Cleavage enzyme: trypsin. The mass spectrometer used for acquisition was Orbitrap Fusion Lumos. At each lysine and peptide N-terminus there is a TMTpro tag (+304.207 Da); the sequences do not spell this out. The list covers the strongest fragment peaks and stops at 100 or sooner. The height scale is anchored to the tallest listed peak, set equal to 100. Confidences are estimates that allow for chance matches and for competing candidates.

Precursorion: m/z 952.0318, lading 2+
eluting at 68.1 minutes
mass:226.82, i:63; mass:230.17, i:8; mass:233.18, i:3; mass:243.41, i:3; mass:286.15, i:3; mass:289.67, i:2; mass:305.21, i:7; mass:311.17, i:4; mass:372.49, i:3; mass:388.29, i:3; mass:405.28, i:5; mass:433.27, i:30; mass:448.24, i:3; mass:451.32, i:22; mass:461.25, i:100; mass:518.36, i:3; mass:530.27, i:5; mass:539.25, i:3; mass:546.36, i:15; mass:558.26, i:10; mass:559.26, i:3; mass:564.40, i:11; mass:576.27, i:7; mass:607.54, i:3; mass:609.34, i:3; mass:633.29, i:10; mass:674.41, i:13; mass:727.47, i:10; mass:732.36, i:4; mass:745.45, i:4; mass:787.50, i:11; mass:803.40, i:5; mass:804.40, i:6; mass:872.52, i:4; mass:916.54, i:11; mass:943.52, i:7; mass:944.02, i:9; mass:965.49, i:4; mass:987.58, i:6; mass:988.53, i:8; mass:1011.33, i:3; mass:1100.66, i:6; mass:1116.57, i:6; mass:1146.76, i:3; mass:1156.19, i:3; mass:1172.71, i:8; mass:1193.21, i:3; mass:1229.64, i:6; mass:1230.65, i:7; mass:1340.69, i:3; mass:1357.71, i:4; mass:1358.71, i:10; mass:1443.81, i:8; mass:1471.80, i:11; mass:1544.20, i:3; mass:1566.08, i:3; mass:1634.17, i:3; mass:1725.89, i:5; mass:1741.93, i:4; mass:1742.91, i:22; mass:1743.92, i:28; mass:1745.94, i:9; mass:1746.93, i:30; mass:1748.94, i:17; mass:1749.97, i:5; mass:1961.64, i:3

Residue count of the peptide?
Residues: 16.

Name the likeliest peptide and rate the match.
QIQIEAIAVGN(deam)GTAGR, 0.99

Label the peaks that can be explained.
* 286.15 = y3-NH3
* 305.21 = whole tag
* 405.28 = a1
* 433.27 = b1
* 461.25 = y5
* 518.36 = a2
* 546.36 = b2
* 558.26 = y6-H2O
* 576.27 = y6
* 633.29 = y7
* 674.41 = b3
* 732.36 = y8
* 787.50 = b4
* 803.40 = y9
* 916.54 = b5
* 943.52 = precursor-NH3++
* 944.02 = precursor-NH3++ 13C
* 987.58 = b6
* 1100.66 = b7
* 1116.57 = y12
* 1229.64 = y13
* 1230.65 = y13 13C
* 1340.69 = y14-NH3
* 1357.71 = y14

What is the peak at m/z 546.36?
mz=546.36; ion=b2; description=the first 2 residues (QI), charge 1+

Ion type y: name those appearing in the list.
y5, y6, y7, y8, y9, y12, y13 and y14.